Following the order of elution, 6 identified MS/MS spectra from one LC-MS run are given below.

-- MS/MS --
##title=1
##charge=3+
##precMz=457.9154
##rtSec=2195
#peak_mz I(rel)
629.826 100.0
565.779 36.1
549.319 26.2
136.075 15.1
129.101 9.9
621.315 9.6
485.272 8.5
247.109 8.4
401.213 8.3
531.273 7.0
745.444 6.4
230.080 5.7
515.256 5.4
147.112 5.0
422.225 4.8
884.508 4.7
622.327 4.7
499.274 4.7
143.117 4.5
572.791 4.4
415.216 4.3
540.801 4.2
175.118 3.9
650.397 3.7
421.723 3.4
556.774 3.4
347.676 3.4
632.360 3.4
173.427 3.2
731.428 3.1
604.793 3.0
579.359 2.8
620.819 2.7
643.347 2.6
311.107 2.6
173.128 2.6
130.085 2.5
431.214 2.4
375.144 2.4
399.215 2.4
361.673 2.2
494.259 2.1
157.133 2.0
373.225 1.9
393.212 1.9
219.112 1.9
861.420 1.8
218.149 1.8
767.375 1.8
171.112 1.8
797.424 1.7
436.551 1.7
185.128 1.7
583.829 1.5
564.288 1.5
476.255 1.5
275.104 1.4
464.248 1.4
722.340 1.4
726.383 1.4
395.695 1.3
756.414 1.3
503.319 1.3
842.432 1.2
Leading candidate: IC[+58.0055]GRPHAYLRK, probable
Annotated peaks: y1-H2O (129.101), y1-NH3 (130.085), imm Y (136.075), y1 (147.112), a2 (247.109), b2 (275.104), b6(2+) (361.673), int C[+58.0055]GR (375.144), y9-NH3(2+) (540.801), y9(2+) (549.319), y4 (579.359), y10-NH3(2+) (621.315), y10(2+) (629.826), y5 (650.397), b6 (722.340), y7 (884.508)

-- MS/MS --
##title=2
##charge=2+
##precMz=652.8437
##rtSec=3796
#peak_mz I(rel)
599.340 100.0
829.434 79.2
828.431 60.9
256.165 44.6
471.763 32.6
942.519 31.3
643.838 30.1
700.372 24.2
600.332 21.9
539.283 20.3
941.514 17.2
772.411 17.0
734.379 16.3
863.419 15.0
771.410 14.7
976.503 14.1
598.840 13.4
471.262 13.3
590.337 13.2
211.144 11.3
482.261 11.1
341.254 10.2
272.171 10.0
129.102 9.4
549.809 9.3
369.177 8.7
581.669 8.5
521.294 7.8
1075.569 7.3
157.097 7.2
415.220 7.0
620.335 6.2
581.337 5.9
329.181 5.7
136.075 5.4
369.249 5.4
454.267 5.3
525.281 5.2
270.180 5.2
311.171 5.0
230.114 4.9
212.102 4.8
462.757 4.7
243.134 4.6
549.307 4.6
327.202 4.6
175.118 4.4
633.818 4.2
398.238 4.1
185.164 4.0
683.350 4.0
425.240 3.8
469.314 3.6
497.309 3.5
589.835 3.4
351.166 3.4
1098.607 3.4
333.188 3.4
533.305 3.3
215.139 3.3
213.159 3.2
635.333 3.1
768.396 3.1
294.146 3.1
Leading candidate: QTVLENSSLSAR, probable
Mass error: -0.3 ppm | Bonds covered: 8 of 11
Annotated peaks: y1 (175.118), b2-H2O (212.102), b2 (230.114), b3-H2O (311.171), b3 (329.181), y3 (333.188), b4-NH3 (425.240), y5 (533.305), y6 (620.335), precursor-H2O(2+) (643.838), y7 (734.379), y8 (863.419), y9 (976.503), y10 (1075.569)

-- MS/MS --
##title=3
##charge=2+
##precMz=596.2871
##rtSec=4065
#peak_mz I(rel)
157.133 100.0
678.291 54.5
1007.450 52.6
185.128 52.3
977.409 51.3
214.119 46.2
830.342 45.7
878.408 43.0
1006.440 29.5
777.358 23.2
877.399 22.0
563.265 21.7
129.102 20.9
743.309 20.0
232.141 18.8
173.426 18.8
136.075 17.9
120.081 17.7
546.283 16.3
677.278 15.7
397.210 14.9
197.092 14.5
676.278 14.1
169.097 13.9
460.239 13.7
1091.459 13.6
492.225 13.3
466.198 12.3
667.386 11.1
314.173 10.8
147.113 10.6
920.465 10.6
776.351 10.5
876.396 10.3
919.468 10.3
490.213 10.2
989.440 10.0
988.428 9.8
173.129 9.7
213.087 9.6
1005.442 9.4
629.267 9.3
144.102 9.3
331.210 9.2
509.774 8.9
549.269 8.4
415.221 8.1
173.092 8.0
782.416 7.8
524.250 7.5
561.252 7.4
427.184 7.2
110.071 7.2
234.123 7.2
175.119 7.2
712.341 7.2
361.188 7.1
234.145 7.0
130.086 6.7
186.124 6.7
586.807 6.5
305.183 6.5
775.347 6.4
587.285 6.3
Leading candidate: AIETVDAC[+58.0055]VGR, probable
Annotated peaks: a2 (157.133), y1 (175.119), b2 (185.128), y2 (232.141), b3 (314.173), y3 (331.210), b4-H2O (397.210), b4 (415.221), y4 (492.225), y5 (563.265), precursor-H2O(2+) (587.285), y6 (678.291), y7 (777.358), y8 (878.408), y9-H2O (989.440), y9 (1007.450)

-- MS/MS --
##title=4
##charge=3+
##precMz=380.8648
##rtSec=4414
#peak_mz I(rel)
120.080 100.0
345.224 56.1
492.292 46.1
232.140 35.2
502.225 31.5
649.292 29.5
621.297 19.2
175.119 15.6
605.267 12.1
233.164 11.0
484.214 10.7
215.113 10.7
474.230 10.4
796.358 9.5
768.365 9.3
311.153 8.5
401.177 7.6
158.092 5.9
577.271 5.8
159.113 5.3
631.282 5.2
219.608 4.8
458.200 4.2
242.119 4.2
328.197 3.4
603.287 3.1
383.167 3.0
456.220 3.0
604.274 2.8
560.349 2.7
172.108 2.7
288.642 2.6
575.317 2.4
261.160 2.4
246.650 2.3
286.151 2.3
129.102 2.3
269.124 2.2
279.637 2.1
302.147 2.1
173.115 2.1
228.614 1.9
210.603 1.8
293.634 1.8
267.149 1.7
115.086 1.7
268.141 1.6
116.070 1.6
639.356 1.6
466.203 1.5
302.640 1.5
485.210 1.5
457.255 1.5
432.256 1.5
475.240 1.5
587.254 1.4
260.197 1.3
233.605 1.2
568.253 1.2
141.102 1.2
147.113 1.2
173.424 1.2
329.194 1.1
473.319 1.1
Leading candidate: ERDTFFIGR, secure
Mass error: +0.2 ppm | Bonds covered: 7 of 8
Annotated peaks: imm F (120.080), y1-NH3 (158.092), y3(2+) (173.115), y1 (175.119), y2-NH3 (215.113), y2 (232.140), int FI-CO (233.164), y4(2+) (246.650), int FI (261.160), b2-H2O (268.141), b2-NH3 (269.124), b2 (286.151), y3-NH3 (328.197), y3 (345.224), b3-H2O (383.167), b3 (401.177), a4 (474.230), b4-H2O (484.214), y4 (492.292), b4 (502.225), a5 (621.297), b5-H2O (631.282), y5 (639.356), b5 (649.292), a6 (768.365), b6 (796.358)

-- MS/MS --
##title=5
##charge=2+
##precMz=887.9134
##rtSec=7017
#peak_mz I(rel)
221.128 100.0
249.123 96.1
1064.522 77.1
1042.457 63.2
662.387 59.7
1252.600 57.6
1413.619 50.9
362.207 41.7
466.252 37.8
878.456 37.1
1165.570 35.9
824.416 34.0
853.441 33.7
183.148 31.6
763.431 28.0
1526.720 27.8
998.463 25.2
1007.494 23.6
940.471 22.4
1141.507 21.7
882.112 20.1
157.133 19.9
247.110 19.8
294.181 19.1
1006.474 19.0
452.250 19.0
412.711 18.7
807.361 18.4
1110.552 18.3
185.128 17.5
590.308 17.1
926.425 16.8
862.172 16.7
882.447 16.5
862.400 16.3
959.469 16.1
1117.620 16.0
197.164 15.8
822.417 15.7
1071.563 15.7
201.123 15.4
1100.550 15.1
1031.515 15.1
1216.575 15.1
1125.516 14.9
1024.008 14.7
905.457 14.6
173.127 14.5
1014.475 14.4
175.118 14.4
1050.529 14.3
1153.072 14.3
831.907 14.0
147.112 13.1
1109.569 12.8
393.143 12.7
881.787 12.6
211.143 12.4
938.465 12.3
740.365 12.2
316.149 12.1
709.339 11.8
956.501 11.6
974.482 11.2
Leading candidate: TFLC[+58.0055]STGEDTPLGTFK, probable
Annotated peaks: y1 (147.112), int PL-CO (183.148), int PL (211.143), a2 (221.128), b2 (249.123), y2 (294.181), b3 (362.207), y4 (452.250), y6 (662.387), y7 (763.431), y8 (878.456), y9 (1007.494), y10 (1064.522), y11 (1165.570), y12 (1252.600), y13 (1413.619)

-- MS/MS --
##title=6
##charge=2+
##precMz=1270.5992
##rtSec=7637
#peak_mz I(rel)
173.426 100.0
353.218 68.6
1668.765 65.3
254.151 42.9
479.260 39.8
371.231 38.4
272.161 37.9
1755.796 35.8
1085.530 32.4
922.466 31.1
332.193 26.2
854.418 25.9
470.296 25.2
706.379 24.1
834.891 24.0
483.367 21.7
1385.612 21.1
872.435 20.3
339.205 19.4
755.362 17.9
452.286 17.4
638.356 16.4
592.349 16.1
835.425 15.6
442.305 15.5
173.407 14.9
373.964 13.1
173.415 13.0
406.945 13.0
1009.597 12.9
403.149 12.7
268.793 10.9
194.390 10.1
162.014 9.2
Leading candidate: GITVVGEESPWDGGAYSENLFNAK, secure
Mass error: -1.1 ppm | Bonds covered: 13 of 23
Annotated peaks: b3-H2O (254.151), b3 (272.161), y3 (332.193), b4-H2O (353.218), b4 (371.231), int GEES (403.149), a5 (442.305), b5-H2O (452.286), b5 (470.296), y4 (479.260), y5 (592.349), b7-H2O (638.356), y6 (706.379), y15(2+) (834.891), y7 (835.425), b9-H2O (854.418), b9 (872.435), y8 (922.466), y9 (1085.530), y13 (1385.612), y15 (1668.765), y16 (1755.796)

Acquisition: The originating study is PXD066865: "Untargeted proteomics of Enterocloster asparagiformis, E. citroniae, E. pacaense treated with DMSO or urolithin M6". Study of urolithin metabolism by gut Enterocloster species. Cultures of E. asparagiformis, E. citroniae and E. pacaense were treated with urolithin M6 or DMSO vehicle, and untargeted proteomics was used to find proteins induced by the urolithin, leading to a 10-hydroxy urolithin dehydroxylase operon (uxd). Conditions of this sample: material: cell lysate; treatment: vehicle (DMSO); time: 4 h. Digest: trypsin. Measured on Orbitrap Fusion.